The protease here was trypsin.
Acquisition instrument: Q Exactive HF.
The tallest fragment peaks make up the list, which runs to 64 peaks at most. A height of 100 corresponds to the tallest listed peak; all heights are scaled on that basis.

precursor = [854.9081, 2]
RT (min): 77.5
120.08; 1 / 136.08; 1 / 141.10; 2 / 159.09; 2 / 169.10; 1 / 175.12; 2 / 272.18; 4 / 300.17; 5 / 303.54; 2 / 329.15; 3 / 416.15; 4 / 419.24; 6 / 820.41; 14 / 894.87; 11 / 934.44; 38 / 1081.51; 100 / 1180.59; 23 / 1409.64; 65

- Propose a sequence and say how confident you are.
  LWNDVFNASQDMLR 0.99

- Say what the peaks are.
  1081.51 is y9; 1409.64 is y12; 934.44 is y8; 1180.59 is y10; 820.41 is y7; 419.24 is y3; 300.17 is b2; 416.15 is int. WND; 272.18 is a2; 329.15 is int. NDV; 175.12 is y1; 159.09 is immonium W; 120.08 is immonium F

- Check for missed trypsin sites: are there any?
  Missed sites: 0.

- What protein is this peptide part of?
  Malate synthase (MS1, Q6X898), residues 225 to 238.